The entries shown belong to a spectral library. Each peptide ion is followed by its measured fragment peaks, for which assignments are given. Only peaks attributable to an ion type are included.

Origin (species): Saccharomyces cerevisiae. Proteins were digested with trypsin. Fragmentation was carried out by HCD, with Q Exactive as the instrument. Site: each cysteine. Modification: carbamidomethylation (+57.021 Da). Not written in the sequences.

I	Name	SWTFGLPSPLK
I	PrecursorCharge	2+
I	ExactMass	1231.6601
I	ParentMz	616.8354
# m/e	I(rel) (%)	label
86.097	100	imm(L/I)
120.081	39	imm(F)
129.102	24	y1-18
130.086	9	y1-17
147.112	31	y1
159.092	11	imm(W)
246.124	67	a2
274.118	43	b2
306.142	6	internal TFG
357.247	40	y3
541.333	56	y5
711.439	37	y7
858.498	12	y8
959.553	39	y9
Estimated confidence: 99%

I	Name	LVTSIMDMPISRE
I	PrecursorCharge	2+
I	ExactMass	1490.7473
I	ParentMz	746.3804
# m/e	I(rel) (%)	label
185.164	85	a2
201.123	24	internal VT
211.143	5	internal PI
213.160	73	b2
284.160	24	internal TSI-18
296.195	7	b3-18
302.169	9	internal TSI
314.209	7	b3
383.227	26	b4-18
391.195	8	y3
401.240	8	b4
496.308	7	b5-18
601.329	65	y5
732.370	96	y6
847.398	55	y7
978.437	100	y8
1091.520	34	y9
1279.599	46	y11
Estimated confidence: 99%

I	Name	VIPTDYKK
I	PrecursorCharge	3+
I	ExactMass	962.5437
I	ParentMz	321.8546
# m/e	I(rel) (%)	label
70.066	91	imm(P)
72.081	40	imm(V)
84.081	37	imm(K-17)
86.096	100	imm(L/I)
101.108	2	imm(K)
129.102	64	y1-18
130.085	24	y1-17
136.076	17	imm(Y)
147.112	37	y1
171.112	13	internal PT-28
185.165	62	a2
199.106	5	internal PT
213.161	8	b2
217.081	2	internal TD
219.639	4	y3^2
257.196	3	y2-18
275.209	6	y2
292.164	11	internal YK
314.135	12	internal PTD
367.195	5	y6-18^2
376.200	16	y6^2
438.267	8	y3
477.199	3	internal PTDY
553.299	7	y4
636.327	2	y5-18
654.348	17	y5
Estimated confidence: 99%

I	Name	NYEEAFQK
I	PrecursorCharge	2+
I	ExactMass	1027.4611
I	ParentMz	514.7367
# m/e	I(rel) (%)	label
84.044	20	imm(E-18)
84.081	37	imm(K-17)
87.055	25	a1
101.071	30	imm(Q)
102.055	20	imm(E)
120.081	55	imm(F)
129.102	51	y1-18
130.086	22	y1-17
136.075	100	imm(Y)
147.113	41	y1
250.116	90	a2
257.162	14	y2-18
258.142	26	y2-17
260.101	5	b2-18
261.086	16	b2-17
275.170	15	y2
278.112	15	b2
330.127	5	internal EEA
422.236	22	y3
493.275	19	y4
604.305	13	y5-18
622.312	26	y5
733.353	17	y6-18
751.360	39	y6
Estimated confidence: 99%

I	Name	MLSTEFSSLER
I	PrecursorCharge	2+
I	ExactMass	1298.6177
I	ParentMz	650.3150
# m/e	I(rel) (%)	label
102.055	13	imm(E)
104.053	32	imm(M)
120.080	35	imm(F)
175.118	24	y1
217.136	100	a2
245.131	26	b2
314.148	5	b3-18
332.161	5	b3
504.279	6	y4
591.305	20	y5
738.378	35	y6
867.412	14	y7
868.419	15	y7 isotope
968.468	19	y8
1055.496	62	y9
Estimated confidence: 99%